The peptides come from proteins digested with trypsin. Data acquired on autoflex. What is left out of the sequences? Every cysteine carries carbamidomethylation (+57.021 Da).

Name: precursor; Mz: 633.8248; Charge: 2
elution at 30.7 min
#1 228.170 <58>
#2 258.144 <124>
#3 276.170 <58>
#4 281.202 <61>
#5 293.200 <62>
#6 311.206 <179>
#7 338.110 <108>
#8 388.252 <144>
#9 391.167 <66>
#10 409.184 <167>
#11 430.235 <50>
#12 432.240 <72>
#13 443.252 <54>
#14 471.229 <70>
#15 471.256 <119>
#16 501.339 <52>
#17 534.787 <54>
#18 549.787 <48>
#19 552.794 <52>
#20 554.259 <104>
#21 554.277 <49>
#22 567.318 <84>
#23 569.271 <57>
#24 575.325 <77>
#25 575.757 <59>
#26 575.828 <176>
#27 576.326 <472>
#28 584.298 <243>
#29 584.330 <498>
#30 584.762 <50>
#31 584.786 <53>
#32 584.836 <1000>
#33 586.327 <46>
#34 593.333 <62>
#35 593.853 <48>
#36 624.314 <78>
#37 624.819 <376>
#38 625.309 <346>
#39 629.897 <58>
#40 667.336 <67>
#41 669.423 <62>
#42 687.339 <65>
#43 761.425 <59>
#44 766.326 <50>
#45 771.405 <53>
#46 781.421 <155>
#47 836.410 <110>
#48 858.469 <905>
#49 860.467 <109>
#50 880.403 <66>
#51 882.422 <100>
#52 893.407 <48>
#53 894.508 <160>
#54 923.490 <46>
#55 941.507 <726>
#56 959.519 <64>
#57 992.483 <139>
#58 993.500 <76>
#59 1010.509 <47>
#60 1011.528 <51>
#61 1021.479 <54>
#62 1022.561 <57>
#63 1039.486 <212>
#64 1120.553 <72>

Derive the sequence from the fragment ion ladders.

The precursor at m/z 633.8248 with charge 2+ has a neutral mass of 1265.635 Da.

y-ion series, C-terminus onward, starting at 19.018 (water plus a proton):
y 388.252: +369.234 = an unread stretch
y 501.339: +113.087 = L/I
y 761.425: +260.086 = tentatively E + M, order unknown
y 858.469: +97.044 = P
y 1039.486: +181.017 = T(+79.97)
Gap from the last y ion to MH+: 227.16 = tentatively A + R, or K + V, order unknown

Beginning at a proton (1.007), read the b ions from the N-terminus:
b2 228.170: +227.163 = tentatively K + V, order unknown
b3 409.184: +181.014 = T(+79.97)
b 766.326: +357.142 = an unread stretch
b 992.483: +226.157 = a gap consistent with L/I + L/I
b 1120.553: +128.070 = Q
Mass difference, last b ion to MH+ minus H2O: 128.08 = K

Across the two ladders, b 992.483 to the complement of y 388.252: 113.09 = L/I

Reading, N- to C-terminus: <gap 227.163>T(ph)P<gap 260.086>LLQK (unresolved stretches are given as masses). I and L are not distinguished.

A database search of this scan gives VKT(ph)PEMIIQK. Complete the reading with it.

227.163 Da is VK, whose residues add up to 227.163.
260.086 Da is EM, whose residues add up to 260.083.
Peptide mass: 1265.645 Da (calculated).

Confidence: almost certain
Ion assignments: 228.17: b2, 258.14: y2-NH3, 311.21: b3-H3PO4, 388.25: y3, 391.17: b3-H2O, 409.18: b3, 471.23: internal PEMI, 471.26: y8-H3PO4++, 501.34: y4, 584.30: y9++, 584.84: prec-H3PO4++, 624.82: prec-H2O++, 625.31: prec-NH3++, 761.43: y6, 766.33: b6, 781.42: b7-H3PO4, 858.47: y7, 894.51: b8-H3PO4, 941.51: y8-H3PO4, 992.48: b8, 1021.48: y8-H2O, 1022.56: b9-H3PO4, 1039.49: y8, 1120.55: b9